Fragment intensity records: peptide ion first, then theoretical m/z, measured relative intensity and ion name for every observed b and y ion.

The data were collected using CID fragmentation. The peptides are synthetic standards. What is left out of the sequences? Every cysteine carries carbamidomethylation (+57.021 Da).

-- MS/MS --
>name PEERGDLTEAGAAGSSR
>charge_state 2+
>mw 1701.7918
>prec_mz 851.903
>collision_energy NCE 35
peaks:
262.151|1% <y2>
349.183|1% <y3>
356.145|1% <b3>
403.194|1% <y9^2+>
406.204|1% <y4>
449.717|1% <b8^2+>
477.242|2% <y5>
510.259|1% <y11^2+>
512.246|3% <b4>
514.238|1% <b9^2+>
548.279|1% <y6>
569.268|1% <b5>
578.267|1% <b11^2+>
596.284|1% <y13^2+>
605.300|4% <y7>
613.786|1% <b12^2+>
649.305|1% <b13^2+>
674.334|21% <y14^2+>
676.337|17% <y8>
684.295|23% <b6>
721.331|4% <b15^2+>
738.856|100% <y15^2+>
764.847|1% <b16^2+>
797.379|2% <b7>
803.377|1% <y16^2+>
805.380|4% <y9>
898.427|1% <b8>
906.428|6% <y10>
1019.512|33% <y11>
1027.469|11% <b9>
1098.506|3% <b10>
1134.539|2% <y12>
1155.528|2% <b11>
1191.560|11% <y13>
1226.565|3% <b12>
1297.602|2% <b13>
1347.661|1% <y14>
1354.623|1% <b14>
1441.655|1% <b15>
1476.704|1% <y15>
1528.687|1% <b16>
1605.746|1% <y16>

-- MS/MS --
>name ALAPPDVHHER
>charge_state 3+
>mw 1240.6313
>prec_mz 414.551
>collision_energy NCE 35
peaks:
175.119|3% <y1>
185.128|21% <b2>
221.114|1% <y3^2+>
256.166|12% <b3>
289.643|1% <y4^2+>
304.162|1% <y2>
339.178|6% <y5^2+>
353.218|14% <b4>
396.691|6% <y6^2+>
441.220|1% <y3>
445.217|3% <y7^2+>
450.271|1% <b5>
493.744|66% <y8^2+>
529.262|100% <y9^2+>
534.267|1% <b10^2+>
565.298|3% <b6>
578.279|1% <y4>
585.804|1% <y10^2+>
664.366|1% <b7>
677.348|1% <y5>
792.375|1% <y6>
801.425|1% <b8>
889.427|1% <y7>

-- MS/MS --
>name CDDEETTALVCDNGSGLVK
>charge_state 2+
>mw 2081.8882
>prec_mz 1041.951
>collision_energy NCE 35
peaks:
359.265|1% <y3>
391.092|2% <b3>
416.287|4% <y4>
475.224|2% <y9^2+>
503.319|3% <y5>
520.134|3% <b4>
560.340|5% <y6>
581.300|1% <y11^2+>
649.177|8% <b5>
667.343|1% <y13^2+>
674.383|12% <y7>
750.225|5% <b6>
782.388|2% <y15^2+>
789.410|17% <y8>
846.909|1% <y16^2+>
851.272|5% <b7>
904.423|17% <y17^2+>
922.309|20% <b8>
949.441|100% <y9>
1035.394|1% <b9>
1048.509|37% <y10>
1134.462|29% <b10>
1161.593|48% <y11>
1232.630|27% <y12>
1294.493|4% <b11>
1333.678|14% <y13>
1409.520|3% <b12>
1434.726|12% <y14>
1523.562|3% <b13>
1563.768|5% <y15>
1580.584|1% <b14>
1667.616|1% <b15>
1692.811|1% <y16>
1724.637|1% <b16>
1807.838|1% <y17>
1837.721|2% <b17>
1936.790|3% <b18>

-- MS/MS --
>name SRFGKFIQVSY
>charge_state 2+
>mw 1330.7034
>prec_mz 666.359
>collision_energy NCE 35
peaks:
244.140|10% <b2>
269.113|16% <y2>
288.666|1% <b5^2+>
362.200|11% <b6^2+>
368.182|5% <y3>
391.209|5% <b3>
418.742|7% <b7^2+>
448.230|13% <b4>
471.258|3% <y8^2+>
482.772|17% <b8^2+>
496.240|11% <y4>
532.306|100% <b9^2+>
575.822|58% <b10^2+>
576.325|58% <b5>
609.324|4% <y5>
622.843|1% <y10^2+>
723.394|17% <b6>
756.393|4% <y6>
836.478|55% <b7>
884.488|2% <y7>
941.509|1% <y8>
964.536|35% <b8>
1063.605|9% <b9>
1088.578|5% <y9>
1150.637|2% <b10>

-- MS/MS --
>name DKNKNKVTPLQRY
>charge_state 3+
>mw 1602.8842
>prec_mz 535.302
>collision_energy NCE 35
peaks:
182.081|3% <y1>
244.129|5% <b2>
290.166|1% <y4^2+>
300.659|1% <b5^2+>
338.182|2% <y2>
338.692|40% <y5^2+>
358.172|4% <b3>
364.706|9% <b6^2+>
389.216|13% <y6^2+>
438.751|4% <y7^2+>
464.764|67% <b8^2+>
466.241|20% <y3>
486.267|7% <b4>
513.291|11% <b9^2+>
559.819|4% <y9^2+>
569.833|3% <b10^2+>
579.325|10% <y4>
600.310|3% <b5>
623.867|14% <y10^2+>
633.862|3% <b11^2+>
676.378|100% <y5>
680.888|50% <y11^2+>
711.912|8% <b12^2+>
728.405|6% <b6>
777.425|42% <y6>
827.473|5% <b7>
876.494|9% <y7>
928.521|6% <b8>
1004.589|1% <y8>
1025.574|1% <b9>
1118.632|1% <y9>
1138.658|1% <b10>

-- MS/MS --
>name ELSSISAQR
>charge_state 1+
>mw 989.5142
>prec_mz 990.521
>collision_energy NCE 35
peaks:
303.178|1% <y2>
330.166|1% <b3>
374.215|5% <y3>
417.198|2% <b4>
461.247|6% <y4>
530.282|2% <b5>
574.331|7% <y5>
617.314|1% <b6>
661.363|11% <y6>
688.351|2% <b7>
748.395|8% <y7>
816.410|2% <b8>
861.479|100% <y8>

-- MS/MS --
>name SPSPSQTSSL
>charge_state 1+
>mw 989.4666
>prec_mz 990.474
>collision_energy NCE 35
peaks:
306.166|1% <y3>
369.177|3% <b4>
407.214|1% <y4>
456.209|2% <b5>
535.272|8% <y5>
584.267|11% <b6>
622.304|4% <y6>
685.315|12% <b7>
719.357|100% <y7>
772.347|11% <b8>
806.389|42% <y8>
859.379|13% <b9>
903.442|4% <y9>

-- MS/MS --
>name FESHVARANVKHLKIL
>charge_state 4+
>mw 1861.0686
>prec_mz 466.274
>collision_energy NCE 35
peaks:
132.102|1% <y1>
187.144|1% <y3^2+>
245.186|3% <y2>
251.108|1% <b4^2+>
251.178|1% <y6^3+>
276.477|1% <b7^3+>
277.118|8% <b2>
284.201|1% <y7^3+>
300.156|1% <b8^3+>
300.642|1% <b5^2+>
312.216|15% <y5^2+>
322.215|1% <y8^3+>
336.161|1% <b6^2+>
338.170|1% <b9^3+>
345.894|1% <y9^3+>
364.150|1% <b3>
371.193|1% <b10^3+>
373.281|2% <y3>
376.263|1% <y6^2+>
413.891|4% <b11^3+>
414.212|3% <b7^2+>
425.797|1% <y7^2+>
449.730|1% <b8^2+>
454.630|11% <y12^3+>
459.578|1% <b12^3+>
486.365|4% <y4>
497.272|2% <b13^3+>
500.316|9% <y13^3+>
501.209|1% <b4>
506.752|5% <b9^2+>
518.337|1% <y9^2+>
529.326|100% <y14^3+>
539.971|12% <b14^3+>
556.286|9% <b10^2+>
572.341|27% <y15^3+>
577.665|27% <b15^3+>
596.388|1% <y10^2+>
600.278|1% <b5>
620.333|12% <b11^2+>
623.424|7% <y5>
631.906|2% <y11^2+>
671.315|5% <b6>
681.441|6% <y12^2+>
745.405|1% <b13^2+>
749.970|1% <y13^2+>
751.519|1% <y6>
793.486|1% <y14^2+>
809.452|1% <b14^2+>
827.416|1% <b7>
850.587|1% <y7>
898.453|1% <b8>
964.630|1% <y8>
1012.496|1% <b9>
1035.667|1% <y9>
1111.564|1% <b10>